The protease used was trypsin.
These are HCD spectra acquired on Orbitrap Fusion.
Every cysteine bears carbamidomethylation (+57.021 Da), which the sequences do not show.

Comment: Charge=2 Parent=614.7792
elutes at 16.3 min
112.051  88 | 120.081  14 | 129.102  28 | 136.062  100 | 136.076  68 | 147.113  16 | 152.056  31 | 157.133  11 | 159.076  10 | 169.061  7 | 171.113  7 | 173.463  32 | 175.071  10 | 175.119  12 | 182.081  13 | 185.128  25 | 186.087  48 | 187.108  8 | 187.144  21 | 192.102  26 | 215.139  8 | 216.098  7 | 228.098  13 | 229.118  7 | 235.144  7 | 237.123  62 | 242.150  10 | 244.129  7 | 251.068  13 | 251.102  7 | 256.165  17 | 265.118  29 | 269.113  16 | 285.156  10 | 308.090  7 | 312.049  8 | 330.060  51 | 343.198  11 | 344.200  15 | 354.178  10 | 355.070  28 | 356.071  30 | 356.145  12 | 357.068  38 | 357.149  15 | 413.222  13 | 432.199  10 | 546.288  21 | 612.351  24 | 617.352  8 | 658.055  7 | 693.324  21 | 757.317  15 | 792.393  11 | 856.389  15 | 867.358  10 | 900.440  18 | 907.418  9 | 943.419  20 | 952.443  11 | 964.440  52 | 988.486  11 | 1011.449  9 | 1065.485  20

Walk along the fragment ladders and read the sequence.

The 2+ precursor at m/z 614.7792 corresponds to a neutral mass of 1227.544 Da.

y series, reading in from the C-terminus, initial value water plus a proton (19.018):
y1 147.113: +128.095 = K
y? 546.288: +399.175 = a gap, left open
y? 693.324: +147.036 = M(+15.99)
y? 792.393: +99.069 = V
y? 907.418: +115.025 = D
y? 964.440: +57.022 = G
y? 1065.485: +101.045 = T
Last y -> MH+ (whole peptide): 163.07 = Y

These singly charged ions give only part of the sequence: YTGDVM[+15.9949]<gap 399.175>K.

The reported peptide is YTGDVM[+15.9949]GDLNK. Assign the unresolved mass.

399.175 Da is GDLN, whose residues add up to 399.175.
The whole peptide comes to 1227.544 Da, against 1227.544 measured.

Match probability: 99%
Ion assignments: 147.113 = y1 | 546.288 = y5 | 693.324 = y6 | 792.393 = y7 | 907.418 = y8 | 964.440 = y9 | 1065.485 = y10 | 265.118 = b2 | 129.102 = y1-H2O | 244.129 = y2-NH3 | 900.440 = y9-CH4SO | 237.123 = a2 | 136.076 = imm(Y)